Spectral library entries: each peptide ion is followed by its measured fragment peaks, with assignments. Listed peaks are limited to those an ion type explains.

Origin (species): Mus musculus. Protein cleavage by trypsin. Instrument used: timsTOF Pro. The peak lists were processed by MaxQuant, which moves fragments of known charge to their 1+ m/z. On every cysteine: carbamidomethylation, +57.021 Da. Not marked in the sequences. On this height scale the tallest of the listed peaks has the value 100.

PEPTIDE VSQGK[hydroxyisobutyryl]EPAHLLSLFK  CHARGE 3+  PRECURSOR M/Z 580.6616
390.234 2 y3-NH3
429.270 1 y7++
568.828 2 y10-H2O++
569.319 5 y10-NH3++
577.837 2 y10++
684.895 1 y11++
715.356 1 b6
720.471 2 y6
768.441 1 y13-H2O++
777.442 14 y13++
857.526 1 y7
1025.614 3 y9
1425.807 48 y12
1536.848 9 y13-NH3
1553.879 13 y13
1554.870 15 y13 isotope
1622.896 7 y14-H2O
1640.900 56 y14
1739.969 100 prec
P(correct): 90%

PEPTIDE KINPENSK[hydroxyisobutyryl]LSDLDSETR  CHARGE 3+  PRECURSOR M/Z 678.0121
356.228 2 b3
452.699 7 y8-H2O++
509.244 3 y9-H2O++
518.251 19 y9++
582.322 4 b5
607.269 54 y5
696.357 6 b6
720.350 19 y6
783.396 9 b7
835.379 28 y7
904.396 5 y8-H2O
922.412 66 y8
979.523 15 b8-H2O
997.532 23 b8
1017.486 3 y9-H2O
1035.496 27 y9
1110.615 35 b9
1197.654 19 b10
1312.670 20 b11
1425.752 15 b12
1676.799 11 y14
2032.021 100 prec
P(correct): 90%

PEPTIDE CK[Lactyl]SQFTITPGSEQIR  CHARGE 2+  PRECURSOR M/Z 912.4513
361.155 2 b2
448.185 1 b3
576.242 4 b4
723.308 4 b5
786.409 19 y7
824.358 1 b6
887.454 15 y8
919.421 2 b7-H2O
937.444 7 b7
1000.541 1 y9
1020.476 2 b8-H2O
1038.497 8 b8
1101.585 3 y10
1248.663 2 y11
1463.753 1 y13
1823.891 100 prec
P(correct): 90%